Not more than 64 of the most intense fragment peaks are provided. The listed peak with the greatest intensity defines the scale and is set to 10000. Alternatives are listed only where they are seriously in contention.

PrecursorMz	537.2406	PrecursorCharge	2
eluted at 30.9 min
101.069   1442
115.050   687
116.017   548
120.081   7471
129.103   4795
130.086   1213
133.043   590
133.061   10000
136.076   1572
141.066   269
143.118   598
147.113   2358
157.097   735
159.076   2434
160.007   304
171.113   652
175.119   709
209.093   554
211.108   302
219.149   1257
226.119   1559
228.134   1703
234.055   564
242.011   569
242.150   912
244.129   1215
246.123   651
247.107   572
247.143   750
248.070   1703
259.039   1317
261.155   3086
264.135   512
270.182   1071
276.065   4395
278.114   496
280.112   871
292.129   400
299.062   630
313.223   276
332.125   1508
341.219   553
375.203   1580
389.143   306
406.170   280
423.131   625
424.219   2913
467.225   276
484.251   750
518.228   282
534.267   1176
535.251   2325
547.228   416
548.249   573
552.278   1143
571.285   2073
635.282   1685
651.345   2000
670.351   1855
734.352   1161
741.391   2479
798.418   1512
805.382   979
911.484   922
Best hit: DC(+57.02)FVQYNK (secure)
Mods: carbamidomethylation on C2
Calculated monoisotopic mass: 1072.4648 Da
Share of listed intensity explained: 48%
Bonds covered: 6 of 7
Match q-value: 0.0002
Protein: prolyl oligopeptidase (TPE_0822, S5ZYW0)
What each peak is:
101.069   1442 Q immonium
115.050   687 ?
116.017   548 ?
120.081   7471 F immonium
129.103   4795 y1-H2O
130.086   1213 y1-NH3
133.043   590 C(cam) immonium
133.061   10000 ?
136.076   1572 Y immonium
141.066   269 ?
143.118   598 ?
147.113   2358 y1
157.097   735 ?
159.076   2434 ?
160.007   304 ?
171.113   652 ?
175.119   709 ?
209.093   554 ?
211.108   302 ?
219.149   1257 ?
226.119   1559 ?
228.134   1703 ?
234.055   564 ?
242.011   569 ?
242.150   912 ?
244.129   1215 y2-NH3
246.123   651 ?
247.107   572 ?
247.143   750 ?
248.070   1703 a2
259.039   1317 ?
261.155   3086 y2
264.135   512 ?
270.182   1071 ?
276.065   4395 b2
278.114   496 ?
280.112   871 ?
292.129   400 ?
299.062   630 ?
313.223   276 ?
332.125   1508 ?
341.219   553 ?
375.203   1580 internal FVQ
389.143   306 ?
406.170   280 internal QYN
423.131   625 b3
424.219   2913 y3
467.225   276 ?
484.251   750 ?
518.228   282 ?
534.267   1176 y4-H2O
535.251   2325 y4-NH3
547.228   416 ?
548.249   573 ?
552.278   1143 y4
571.285   2073 ?
635.282   1685 ?
651.345   2000 y5
670.351   1855 ?
734.352   1161 ?
741.391   2479 ?
798.418   1512 y6
805.382   979 ?
911.484   922 ?

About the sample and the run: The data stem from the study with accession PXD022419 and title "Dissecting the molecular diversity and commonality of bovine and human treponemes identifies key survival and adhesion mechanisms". Experimental condition: organism: Treponema pedis; material: cell pellet. Protein cleavage by trypsin. MS/MS acquired on Q Exactive.